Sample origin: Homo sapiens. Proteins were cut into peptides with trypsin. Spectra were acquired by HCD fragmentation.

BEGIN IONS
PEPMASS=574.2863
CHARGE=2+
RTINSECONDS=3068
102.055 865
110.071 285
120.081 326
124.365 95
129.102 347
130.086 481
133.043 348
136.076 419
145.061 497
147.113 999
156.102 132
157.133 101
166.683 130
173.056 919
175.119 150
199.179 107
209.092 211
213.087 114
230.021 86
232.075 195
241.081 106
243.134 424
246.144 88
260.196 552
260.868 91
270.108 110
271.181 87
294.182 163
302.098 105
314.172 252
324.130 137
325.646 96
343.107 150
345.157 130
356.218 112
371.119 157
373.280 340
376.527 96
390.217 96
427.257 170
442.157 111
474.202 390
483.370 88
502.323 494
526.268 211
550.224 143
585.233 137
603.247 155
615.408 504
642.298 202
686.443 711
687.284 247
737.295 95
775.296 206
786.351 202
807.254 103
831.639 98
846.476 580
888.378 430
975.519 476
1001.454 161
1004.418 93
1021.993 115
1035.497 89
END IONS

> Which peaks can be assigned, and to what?
y1+ +K at 147.113, y2+ +I at 260.196, y3+ +I at 373.280, y4+ +E at 502.323, y5+ +L at 615.408, y6+ +A at 686.443, y7+ +C[Carbamidomethyl] at 846.476, y8+ +E at 975.519, b1+ +[Carbamyl]-E at 173.056, b2+ +E at 302.098, b6+ at 775.296, b7+ +I at 888.378, b8+ +I at 1001.454, y1-H2O+ at 129.102, y1-NH3+ at 130.086, a1+ at 145.061, C[Carbamidomethyl]A internal at 232.075, LE internal at 243.134, ALE internal at 314.172, C[Carbamidomethyl]AL internal at 345.157, LEI internal at 356.218, ALEI internal at 427.257, EC[Carbamidomethyl]AL internal at 474.202, imm. E at 102.055, imm. C(cam) at 133.043

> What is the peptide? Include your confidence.
[Carbamyl]-EEC[Carbamidomethyl]ALEIIK (99%)

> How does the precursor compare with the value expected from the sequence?
m/z calculated: 574.2868. Resulting error: -0.9 ppm.